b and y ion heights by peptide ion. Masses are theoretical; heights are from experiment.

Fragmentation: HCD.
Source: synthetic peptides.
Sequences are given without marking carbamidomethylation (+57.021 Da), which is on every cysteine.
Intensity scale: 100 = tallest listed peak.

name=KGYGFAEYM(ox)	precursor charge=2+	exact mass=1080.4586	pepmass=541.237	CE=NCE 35
m/z (Th)  Int.  assignment
166.053  100  y1+
329.117  41  y2+
753.357  25  b7+
624.314  12  b6+
916.420  12  b8+
553.277  11  b5+
349.187  5  b3+
406.208  3  b4+
186.124  2  b2+
529.196  1  y4+
458.159  1  y3+
377.182  1  b7++
312.661  1  b6++
$$$$

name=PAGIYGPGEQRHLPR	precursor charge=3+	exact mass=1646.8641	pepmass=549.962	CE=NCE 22
m/z (Th)  Int.  assignment
655.342  100  y11++
740.394  94  y13++
573.810  42  y10++
775.913  40  y14++
169.097  24  b2+
339.203  21  b4+
545.299  12  y9++
226.119  11  b3+
711.884  9  y12++
656.340  8  b7+
502.266  8  b5+
403.741  7  y6++
496.773  6  y8++
272.172  4  y2+
842.404  4  b9+
175.119  2  y1+
559.287  2  b6+
688.857  1  b13++
$$$$

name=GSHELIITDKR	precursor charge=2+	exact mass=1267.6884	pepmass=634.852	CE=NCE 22
m/z (Th)  Int.  assignment
303.214  100  y2+
562.825  58  y9++
966.489  57  b9+
637.330  42  b6+
632.373  41  y5+
745.457  34  y6+
524.246  33  b5+
858.541  32  y7+
411.162  25  b4+
987.583  22  y8+
750.414  16  b7+
519.289  16  y4+
175.119  14  y1+
282.120  13  b3+
851.462  6  b8+
1094.584  6  b10+
418.241  5  y3+
$$$$

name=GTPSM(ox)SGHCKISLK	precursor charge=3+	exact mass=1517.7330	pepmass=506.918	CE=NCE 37
m/z (Th)  Int.  assignment
147.113  100  y1+
632.313  51  y11++
159.076  45  b2+
347.229  40  y3+
680.839  25  y12++
515.279  24  y9++
748.439  23  y6+
260.197  18  y2+
588.797  17  y10++
460.313  15  y4+
588.408  13  y5+
1029.551  13  y9+
942.519  10  y8+
630.279  8  b12++
443.252  8  y7++
471.763  7  y8++
885.497  6  y7+
374.723  5  y6++
256.129  3  b3+
$$$$